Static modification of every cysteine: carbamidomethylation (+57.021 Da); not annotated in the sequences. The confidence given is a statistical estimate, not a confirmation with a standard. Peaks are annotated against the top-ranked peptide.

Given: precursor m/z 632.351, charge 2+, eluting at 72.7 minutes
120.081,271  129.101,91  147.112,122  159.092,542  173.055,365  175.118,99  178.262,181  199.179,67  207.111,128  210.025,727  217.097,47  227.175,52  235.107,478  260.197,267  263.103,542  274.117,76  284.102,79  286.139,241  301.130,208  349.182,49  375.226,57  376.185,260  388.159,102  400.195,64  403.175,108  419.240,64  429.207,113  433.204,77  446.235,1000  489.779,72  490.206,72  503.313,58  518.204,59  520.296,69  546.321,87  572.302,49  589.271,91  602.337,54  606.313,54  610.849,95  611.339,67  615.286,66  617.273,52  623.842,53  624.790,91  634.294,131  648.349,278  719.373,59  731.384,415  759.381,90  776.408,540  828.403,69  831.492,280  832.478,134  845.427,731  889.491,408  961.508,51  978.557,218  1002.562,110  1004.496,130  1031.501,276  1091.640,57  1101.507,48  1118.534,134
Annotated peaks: b7 889.491; b1 173.055; y7 831.492; Imm-F 120.081; y2 260.197; b2 286.139; y8 978.557; b8 1004.496; y1 147.112; y1-H2O 129.101; y9^2+ 546.321; b3 433.204; y8^2+ 489.779; y4 503.313; y3 375.226; y9 1091.640; precursor-NH3^2+ 623.842
Putative peptide: (carb)-ELFSQIKDLK - highly likely
Chemical formula: C57H94N14O18
Cleavages seen: 7 of 9
Protein: Thiol S-methyltransferase TMT1B (Tmt1b, Q9DD20)
Residues: 57-66
Protein's organism: Mus musculus

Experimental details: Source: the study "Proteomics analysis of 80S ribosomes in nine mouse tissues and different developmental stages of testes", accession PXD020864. Origin (species): Mus musculus. Conditions of this sample: material: liver; time: adult; extract: 80S ribosome (monosome) proteins. Digestion was done with trypsin. Instrument = Orbitrap Fusion Lumos; fragmentation = HCD.